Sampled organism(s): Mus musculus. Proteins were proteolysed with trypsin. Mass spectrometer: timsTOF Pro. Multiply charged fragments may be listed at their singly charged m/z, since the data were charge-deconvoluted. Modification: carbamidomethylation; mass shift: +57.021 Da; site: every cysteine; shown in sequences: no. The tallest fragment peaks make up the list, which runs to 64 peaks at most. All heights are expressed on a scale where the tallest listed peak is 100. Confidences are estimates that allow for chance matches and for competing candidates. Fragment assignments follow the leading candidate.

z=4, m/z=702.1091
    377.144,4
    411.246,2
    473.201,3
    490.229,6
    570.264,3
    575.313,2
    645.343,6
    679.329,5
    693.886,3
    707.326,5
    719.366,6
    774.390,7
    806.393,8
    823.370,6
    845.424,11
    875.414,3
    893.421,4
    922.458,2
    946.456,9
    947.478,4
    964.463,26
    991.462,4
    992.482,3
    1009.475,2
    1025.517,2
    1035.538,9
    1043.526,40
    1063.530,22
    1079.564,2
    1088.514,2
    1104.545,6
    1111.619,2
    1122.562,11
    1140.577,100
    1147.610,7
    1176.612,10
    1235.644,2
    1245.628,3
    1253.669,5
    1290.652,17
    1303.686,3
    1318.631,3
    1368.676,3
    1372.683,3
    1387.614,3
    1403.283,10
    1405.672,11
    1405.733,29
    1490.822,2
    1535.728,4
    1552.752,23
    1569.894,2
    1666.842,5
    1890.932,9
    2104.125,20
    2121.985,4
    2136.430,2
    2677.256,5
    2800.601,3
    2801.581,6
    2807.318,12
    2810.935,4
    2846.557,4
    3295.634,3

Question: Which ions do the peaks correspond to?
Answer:
411.25	y3 +VHR
645.34	y5 +AY
774.39	y6 +E
845.42	y7 +A
1043.53	y9 +PT
1140.58	y10 +P
1253.67	y11 +L
1368.68	y12 +D
570.26	b5
707.33	b6 +H
806.39	b7 +V
893.42	b8 +S
964.46	b9 +A
1063.53	b10 +V
1176.61	b11 +L
1290.65	b12 +N
719.37	b13^2 +F
1552.75	b14 +D
1025.52	y9-18
1122.56	y10-18
1235.64	y11-18
875.41	b8-18
1535.73	b14-17
679.33	a6
1035.54	a10
377.14	NFD internal
490.23	LNFD internal

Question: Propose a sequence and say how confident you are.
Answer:
1) GIDFHHVSAVLNFDLPPTAEAYVHR	high